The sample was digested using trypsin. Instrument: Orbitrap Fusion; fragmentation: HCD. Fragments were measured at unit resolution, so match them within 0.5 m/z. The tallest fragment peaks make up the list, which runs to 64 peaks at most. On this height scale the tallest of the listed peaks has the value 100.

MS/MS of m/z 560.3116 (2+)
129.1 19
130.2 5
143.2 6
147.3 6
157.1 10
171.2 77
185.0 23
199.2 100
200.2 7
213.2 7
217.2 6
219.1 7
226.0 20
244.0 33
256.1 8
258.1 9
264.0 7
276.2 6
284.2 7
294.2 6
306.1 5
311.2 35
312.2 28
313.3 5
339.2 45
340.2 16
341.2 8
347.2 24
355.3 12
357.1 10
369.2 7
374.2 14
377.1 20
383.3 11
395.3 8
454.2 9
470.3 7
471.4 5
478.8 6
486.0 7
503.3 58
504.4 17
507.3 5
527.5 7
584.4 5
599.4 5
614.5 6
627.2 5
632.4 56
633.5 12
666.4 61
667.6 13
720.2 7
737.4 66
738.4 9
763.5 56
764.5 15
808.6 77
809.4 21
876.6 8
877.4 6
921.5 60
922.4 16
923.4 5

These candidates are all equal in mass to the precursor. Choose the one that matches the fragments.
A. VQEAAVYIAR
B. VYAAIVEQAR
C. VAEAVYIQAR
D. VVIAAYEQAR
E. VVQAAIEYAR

Select D (VVIAAYEQAR).

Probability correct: 99%
Peak assignments:
374.2	y3 +QAR
503.3	y4 +E
666.4	y5 +Y
737.4	y6 +A
369.2	y6^2
808.6	y7 +A
921.5	y8 +I
199.2	b2 +VV
383.3	b4 +IA
157.1	y1-H2O
294.2	b3-H2O
599.4	b6-H2O
171.2	a2
355.3	a4
504.4	y4 iso1
667.6	y5 iso1
738.4	y6 iso1
809.4	y7 iso1
922.4	y8 iso1